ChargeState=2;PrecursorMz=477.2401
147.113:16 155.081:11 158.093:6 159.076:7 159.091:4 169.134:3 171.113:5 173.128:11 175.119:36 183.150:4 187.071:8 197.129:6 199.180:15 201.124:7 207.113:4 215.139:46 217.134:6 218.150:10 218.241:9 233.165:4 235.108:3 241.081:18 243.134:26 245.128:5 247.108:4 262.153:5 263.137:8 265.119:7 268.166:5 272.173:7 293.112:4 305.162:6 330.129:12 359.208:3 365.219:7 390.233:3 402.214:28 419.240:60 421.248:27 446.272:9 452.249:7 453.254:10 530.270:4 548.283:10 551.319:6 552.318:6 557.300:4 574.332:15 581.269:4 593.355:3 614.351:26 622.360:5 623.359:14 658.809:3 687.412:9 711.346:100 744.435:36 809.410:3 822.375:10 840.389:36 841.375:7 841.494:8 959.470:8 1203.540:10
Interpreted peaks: {"y1 +R": 175.119, "y3 +PF": 419.240, "y4 +E": 548.283, "y5 +Y": 711.346, "y6 +E": 840.389, "b2 +IE": 243.134, "y1-NH3": 158.093, "y2-NH3": 305.162, "y3-NH3": 402.214, "y4-H2O": 530.270, "y6-H2O": 822.375, "a2": 215.139, "internal PF-CO": 217.134, "internal PF": 245.128, "internal EY-CO": 265.119, "internal EY": 293.112}
Match: IEYEPFR (almost certain)
Modifications: none
Molecular formula: C45H64N10O13
Calculated mass: 952.4654 Da
Error: +0.2 ppm
Matched intensity: 48%
From protein: Probable ATP-dependent RNA helicase DDX46 (DDX46, Q7L014)
Residues whose order the peaks leave open: P5-F6

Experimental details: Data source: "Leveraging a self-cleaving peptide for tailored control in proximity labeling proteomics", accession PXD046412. This sample is of Homo sapiens origin. The study tests a T2A self-cleaving peptide and a non-cleavable mutant as matched controls for TurboID proximity labeling, so that the protein of interest is present in both experimental and control setups. It is applied to find interactors of the glucocorticoid receptor and the SARS-CoV-2 nucleocapsid and NSP7 proteins in doxycycline-inducible human cells. Conditions of this sample: material: cells; extract: streptavidin pull-down of biotinylated proteins. Proteolysis: trypsin. The peptides were measured on Q Exactive HF. Multiply charged fragments may be listed at their singly charged m/z, since the data were charge-deconvoluted.